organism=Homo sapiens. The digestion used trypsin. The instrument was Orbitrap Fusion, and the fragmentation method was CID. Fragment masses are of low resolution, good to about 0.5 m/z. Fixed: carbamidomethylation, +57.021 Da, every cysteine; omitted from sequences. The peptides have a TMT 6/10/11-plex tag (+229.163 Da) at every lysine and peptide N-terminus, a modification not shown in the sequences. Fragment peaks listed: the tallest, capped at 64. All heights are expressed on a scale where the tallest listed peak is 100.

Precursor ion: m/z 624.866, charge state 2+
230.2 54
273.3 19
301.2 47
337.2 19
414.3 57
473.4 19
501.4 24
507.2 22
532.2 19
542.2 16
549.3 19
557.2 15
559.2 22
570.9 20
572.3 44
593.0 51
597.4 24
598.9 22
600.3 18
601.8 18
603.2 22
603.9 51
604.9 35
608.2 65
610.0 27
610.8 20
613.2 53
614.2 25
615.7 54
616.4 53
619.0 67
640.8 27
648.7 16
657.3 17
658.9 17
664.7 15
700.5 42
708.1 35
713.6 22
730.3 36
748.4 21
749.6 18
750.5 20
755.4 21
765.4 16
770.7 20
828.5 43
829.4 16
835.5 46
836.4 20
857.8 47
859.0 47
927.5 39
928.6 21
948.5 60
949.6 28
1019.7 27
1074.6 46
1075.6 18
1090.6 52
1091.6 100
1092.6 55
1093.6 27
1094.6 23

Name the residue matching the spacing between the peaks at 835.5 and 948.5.
Gap: 113.0 | Match: leucine or isoleucine (L/I) | Residue mass: 113.1

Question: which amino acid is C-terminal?
Arginine (R)

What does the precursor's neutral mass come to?
1247.717 Da, which is the difference m/z − 1.00728 multiplied by 2.

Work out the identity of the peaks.
a1: 273.3
b1: 301.2
b2: 414.3
a3: 473.4
b3: 501.4
y4-NH3: 532.2
y4: 549.3
b4: 572.3
p-H2O^2: 615.7
b5: 700.5
y6: 748.4
b6: 828.5
b6 13C: 829.4
y7: 835.5
y7 13C: 836.4
b7: 927.5
b7 13C: 928.6
y8: 948.5
y8 13C: 949.6
b8: 1074.6
b8 13C: 1075.6

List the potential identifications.
AISAQQVFR
Probability: 0.99